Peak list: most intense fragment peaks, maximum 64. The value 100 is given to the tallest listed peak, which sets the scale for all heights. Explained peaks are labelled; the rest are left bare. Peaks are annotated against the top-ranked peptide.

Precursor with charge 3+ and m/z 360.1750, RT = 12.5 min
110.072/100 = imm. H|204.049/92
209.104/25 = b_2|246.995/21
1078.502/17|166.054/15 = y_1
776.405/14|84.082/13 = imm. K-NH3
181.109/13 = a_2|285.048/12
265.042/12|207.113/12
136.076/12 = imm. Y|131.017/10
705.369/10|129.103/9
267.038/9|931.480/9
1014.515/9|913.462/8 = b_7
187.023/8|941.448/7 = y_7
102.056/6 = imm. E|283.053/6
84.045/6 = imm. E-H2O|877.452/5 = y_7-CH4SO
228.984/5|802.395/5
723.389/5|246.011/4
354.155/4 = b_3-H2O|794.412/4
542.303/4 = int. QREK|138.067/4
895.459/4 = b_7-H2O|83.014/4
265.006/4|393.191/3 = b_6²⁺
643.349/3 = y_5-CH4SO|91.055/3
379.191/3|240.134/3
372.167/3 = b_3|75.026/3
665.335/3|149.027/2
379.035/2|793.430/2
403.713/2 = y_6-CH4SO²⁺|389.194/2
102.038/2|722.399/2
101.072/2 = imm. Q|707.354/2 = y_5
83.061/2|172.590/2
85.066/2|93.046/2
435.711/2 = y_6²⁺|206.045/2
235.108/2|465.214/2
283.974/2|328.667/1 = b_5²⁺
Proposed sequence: HAYQREKM[Oxidation] [0.99]
Modifications: oxidation on M8 | Molecular formula: C45H71N15O14S | Monoisotopic mass: 1077.5026 Da | Precursor mass error: +0.6 ppm | Intensity explained: 42% | Bonds covered: 6 of 7 | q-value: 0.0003 | Organism: Homo sapiens | Precursor neutral mass: 1077.503 Da | Order taken from the database: Q4-R5

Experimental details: Organism of origin: Homo sapiens. Sample details: extract: MHC class I immunoprecipitated peptides. Note that the peptides were measured with no protease digestion. Spectra were acquired on orbitrap.